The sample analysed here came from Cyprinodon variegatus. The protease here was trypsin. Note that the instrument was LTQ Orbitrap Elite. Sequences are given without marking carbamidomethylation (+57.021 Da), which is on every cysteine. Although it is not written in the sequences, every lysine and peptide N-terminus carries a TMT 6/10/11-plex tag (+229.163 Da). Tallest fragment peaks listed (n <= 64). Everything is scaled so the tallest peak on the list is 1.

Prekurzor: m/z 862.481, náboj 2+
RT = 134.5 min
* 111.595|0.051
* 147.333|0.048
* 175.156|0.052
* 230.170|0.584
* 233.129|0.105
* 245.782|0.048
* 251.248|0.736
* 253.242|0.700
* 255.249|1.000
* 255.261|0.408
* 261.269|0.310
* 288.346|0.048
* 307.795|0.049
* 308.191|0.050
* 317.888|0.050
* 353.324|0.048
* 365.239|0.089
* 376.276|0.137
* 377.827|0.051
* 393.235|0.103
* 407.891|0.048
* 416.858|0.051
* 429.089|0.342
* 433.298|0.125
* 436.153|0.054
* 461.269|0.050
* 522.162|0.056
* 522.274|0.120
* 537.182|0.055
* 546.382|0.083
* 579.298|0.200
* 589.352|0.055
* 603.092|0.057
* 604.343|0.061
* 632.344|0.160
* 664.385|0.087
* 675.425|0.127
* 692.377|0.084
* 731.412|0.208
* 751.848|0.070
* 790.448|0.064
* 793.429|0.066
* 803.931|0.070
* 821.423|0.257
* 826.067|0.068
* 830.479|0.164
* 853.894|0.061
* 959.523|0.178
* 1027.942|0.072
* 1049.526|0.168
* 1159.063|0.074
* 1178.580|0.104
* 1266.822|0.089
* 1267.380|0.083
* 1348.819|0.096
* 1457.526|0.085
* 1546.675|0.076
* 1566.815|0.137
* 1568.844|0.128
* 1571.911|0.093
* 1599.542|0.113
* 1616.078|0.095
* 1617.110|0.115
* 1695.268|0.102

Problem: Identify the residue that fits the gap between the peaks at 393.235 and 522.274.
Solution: Observed 129.039, residue mass 129.043, matched to glutamate (E).

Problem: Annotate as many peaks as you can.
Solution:
- 376.276: y1 +K
- 433.298: y2 +G
- 546.382: y3 +L
- 675.425: y4 +E
- 790.448: y5 +D
- 393.235: b1 +Y
- 522.274: b2 +E
- 579.298: b3 +G
- 692.377: b4 +L
- 821.423: b5 +E
- 1049.526: b7 +ID
- 1178.580: b8 +E
- 365.239: a1
- 664.385: a4
- 793.429: a5
- 230.170: cleaved tag

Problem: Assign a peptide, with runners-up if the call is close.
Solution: YEGLEIDELGK
Estimated confidence: very high

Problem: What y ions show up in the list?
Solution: y1, y2, y3, y4 and y5.

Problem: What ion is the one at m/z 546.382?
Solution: Ion y3 is the peak at m/z 546.382: the last 3 residues (LGK), charge 1+.

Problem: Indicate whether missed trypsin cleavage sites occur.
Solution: No missed sites.